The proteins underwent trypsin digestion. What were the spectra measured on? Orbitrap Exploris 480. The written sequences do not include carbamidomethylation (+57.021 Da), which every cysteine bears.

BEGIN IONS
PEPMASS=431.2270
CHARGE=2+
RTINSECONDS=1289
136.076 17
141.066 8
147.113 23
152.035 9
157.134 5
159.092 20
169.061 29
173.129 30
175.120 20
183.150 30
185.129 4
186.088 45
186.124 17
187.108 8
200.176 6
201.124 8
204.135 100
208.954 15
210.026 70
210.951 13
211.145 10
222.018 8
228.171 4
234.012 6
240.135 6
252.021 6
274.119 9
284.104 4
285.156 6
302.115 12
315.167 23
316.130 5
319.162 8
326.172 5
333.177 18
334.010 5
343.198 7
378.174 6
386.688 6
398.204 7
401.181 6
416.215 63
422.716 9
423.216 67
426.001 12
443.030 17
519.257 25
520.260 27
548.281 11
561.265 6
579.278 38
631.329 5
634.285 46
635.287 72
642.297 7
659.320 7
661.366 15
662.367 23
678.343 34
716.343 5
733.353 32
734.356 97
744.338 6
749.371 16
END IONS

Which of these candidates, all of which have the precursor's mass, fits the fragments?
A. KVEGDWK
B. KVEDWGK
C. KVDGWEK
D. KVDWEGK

Best fit: D

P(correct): 99%
Peak labels: 147.11 (y1); 159.09 (immonium W); 186.12 (y2-H2O); 187.11 (y2-NH3); 200.18 (a2); 204.14 (y2); 211.15 (b2-NH3); 228.17 (b2); 315.17 (y3-H2O); 326.17 (b3-NH3); 333.18 (y3); 343.20 (b3); 401.18 (internal VDW); 422.72 (prec-NH3++); 519.26 (y4); 634.29 (y5); 733.35 (y6)
Probably co-isolated: GQVYPDGK (2+, m/z 432.22): 186.09 (b2); 285.16 (b3); 319.16 (y3); 416.22 (y4); 579.28 (y5); 678.34 (y6)